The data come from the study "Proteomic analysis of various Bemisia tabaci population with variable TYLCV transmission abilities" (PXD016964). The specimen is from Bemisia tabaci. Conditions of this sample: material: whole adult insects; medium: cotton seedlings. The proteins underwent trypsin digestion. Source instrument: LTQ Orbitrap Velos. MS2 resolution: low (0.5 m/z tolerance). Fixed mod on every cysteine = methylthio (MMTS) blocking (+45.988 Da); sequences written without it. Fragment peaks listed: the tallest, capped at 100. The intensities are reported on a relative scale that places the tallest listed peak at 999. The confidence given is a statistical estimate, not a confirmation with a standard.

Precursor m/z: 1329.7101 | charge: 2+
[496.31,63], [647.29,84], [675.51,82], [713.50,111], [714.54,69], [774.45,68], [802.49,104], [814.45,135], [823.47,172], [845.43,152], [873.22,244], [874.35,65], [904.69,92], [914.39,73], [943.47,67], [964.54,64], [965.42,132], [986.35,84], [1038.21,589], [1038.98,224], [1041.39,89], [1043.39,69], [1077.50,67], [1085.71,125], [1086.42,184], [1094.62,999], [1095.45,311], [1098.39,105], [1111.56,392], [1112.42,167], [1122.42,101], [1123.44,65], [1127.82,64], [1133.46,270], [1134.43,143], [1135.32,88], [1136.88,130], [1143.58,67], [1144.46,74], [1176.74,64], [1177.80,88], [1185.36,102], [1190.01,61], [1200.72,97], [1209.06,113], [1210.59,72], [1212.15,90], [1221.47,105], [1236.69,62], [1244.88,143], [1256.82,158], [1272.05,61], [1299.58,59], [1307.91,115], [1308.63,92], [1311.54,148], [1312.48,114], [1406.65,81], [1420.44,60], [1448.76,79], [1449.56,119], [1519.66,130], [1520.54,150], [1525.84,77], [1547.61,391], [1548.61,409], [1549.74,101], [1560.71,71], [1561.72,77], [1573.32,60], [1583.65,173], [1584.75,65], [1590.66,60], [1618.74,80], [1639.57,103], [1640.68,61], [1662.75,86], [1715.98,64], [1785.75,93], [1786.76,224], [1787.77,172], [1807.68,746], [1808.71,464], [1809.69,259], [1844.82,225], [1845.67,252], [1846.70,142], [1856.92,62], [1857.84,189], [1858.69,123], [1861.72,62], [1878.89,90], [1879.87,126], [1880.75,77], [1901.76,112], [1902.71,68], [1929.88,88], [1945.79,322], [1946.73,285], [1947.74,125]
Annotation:
873.22	b9
874.35	b9 M+1
943.47	y9
1041.39	b11
1098.39	b12
1111.56	y11
1112.42	y11 M+1
1209.06	y25^2+
1210.59	y12
1406.65	y14
1448.76	b16
1519.66	a17
1547.61	b17
1548.61	b17 M+1
1560.71	y16
1561.72	y16 M+1
1785.75	y19
1844.82	b20
1845.67	b20 M+1
1856.92	y20
1945.79	b21
1946.73	b21 M+1
Peptide matches:
1) VAANDLPVAPAGPGPVVPAETPEVVAAK plus a sodium ion in place of a proton (+21.982 Da), site not determined [about even, 40%]